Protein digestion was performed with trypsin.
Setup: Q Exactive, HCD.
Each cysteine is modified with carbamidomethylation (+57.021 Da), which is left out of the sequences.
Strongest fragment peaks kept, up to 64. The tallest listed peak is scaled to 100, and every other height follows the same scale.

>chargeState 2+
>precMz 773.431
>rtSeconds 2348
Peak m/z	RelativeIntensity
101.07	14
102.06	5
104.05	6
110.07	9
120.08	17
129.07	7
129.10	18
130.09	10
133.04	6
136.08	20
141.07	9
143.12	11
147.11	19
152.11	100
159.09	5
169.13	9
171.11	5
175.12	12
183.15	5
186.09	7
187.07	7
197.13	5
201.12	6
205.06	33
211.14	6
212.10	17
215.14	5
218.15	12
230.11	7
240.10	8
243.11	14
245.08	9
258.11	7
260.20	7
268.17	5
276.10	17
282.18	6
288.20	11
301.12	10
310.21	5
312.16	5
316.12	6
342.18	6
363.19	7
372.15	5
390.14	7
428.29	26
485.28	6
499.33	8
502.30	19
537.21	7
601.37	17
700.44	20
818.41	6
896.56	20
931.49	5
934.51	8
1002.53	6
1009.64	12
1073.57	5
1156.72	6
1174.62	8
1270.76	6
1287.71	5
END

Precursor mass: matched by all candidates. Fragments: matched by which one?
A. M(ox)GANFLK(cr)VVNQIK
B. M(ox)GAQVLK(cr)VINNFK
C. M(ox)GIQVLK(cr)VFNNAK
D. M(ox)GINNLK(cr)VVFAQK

A - M(ox)GANFLK(cr)VVNQIK. Ion matches (b and y): 12 for A, 4 for B, 3 for C and 2 for D.

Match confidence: 0.90
Labelled peaks:
- 101.07: imm(Q)
- 104.05: imm(M)
- 120.08: imm(F)
- 129.10: y1-H2O
- 130.09: y1-NH3
- 141.07: b2-CH4SO
- 147.11: y1
- 205.06: b2
- 212.10: b3-CH4SO
- 243.11: int(GAN)
- 260.20: y2
- 276.10: b3
- 342.18: int(VNQ)
- 485.28: y4-NH3
- 502.30: y4
- 537.21: b5
- 601.37: y5
- 700.44: y6
- 896.56: y7
- 1009.64: y8
- 1156.72: y9
- 1270.76: y10